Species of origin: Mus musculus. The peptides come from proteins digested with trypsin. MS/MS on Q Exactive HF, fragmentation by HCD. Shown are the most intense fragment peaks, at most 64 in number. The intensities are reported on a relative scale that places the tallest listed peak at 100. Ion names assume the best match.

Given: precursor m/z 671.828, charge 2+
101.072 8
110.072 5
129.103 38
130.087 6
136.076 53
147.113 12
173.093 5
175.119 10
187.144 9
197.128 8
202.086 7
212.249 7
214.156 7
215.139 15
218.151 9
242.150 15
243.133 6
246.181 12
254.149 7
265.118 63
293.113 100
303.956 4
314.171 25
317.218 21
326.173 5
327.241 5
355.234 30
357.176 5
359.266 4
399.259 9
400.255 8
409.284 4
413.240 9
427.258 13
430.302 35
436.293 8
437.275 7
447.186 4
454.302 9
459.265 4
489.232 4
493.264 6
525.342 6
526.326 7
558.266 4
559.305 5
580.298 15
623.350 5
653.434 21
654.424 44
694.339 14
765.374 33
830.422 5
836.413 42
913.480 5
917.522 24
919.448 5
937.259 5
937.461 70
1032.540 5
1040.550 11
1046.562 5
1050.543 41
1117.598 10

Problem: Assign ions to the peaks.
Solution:
147.113: y1
493.264: y5
580.298: y6
694.339: y7
765.374: y8
836.413: y9
937.461: y10
1050.543: y11
293.113: b2
129.103: y1-H2O
130.087: y1-NH3
919.448: y10-H2O
1032.540: y11-H2O
489.232: b4-H2O
265.118: a2
173.093: internal TA
187.144: internal IT-CO
197.128: internal IT-H2O
215.139: internal IT
243.133: internal EI
136.076: immonium Y

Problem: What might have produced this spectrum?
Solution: YEITAANSSGTTK
Conf.: 99%

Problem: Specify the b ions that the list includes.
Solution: b2.

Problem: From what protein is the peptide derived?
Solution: Titin (Ttn, A2ASS6), residues 28336 to 28348.

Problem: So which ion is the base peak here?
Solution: m/z 293.113 is due to b2, that is, the first 2 residues (YE), charge 1+.

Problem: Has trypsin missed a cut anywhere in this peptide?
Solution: No, none.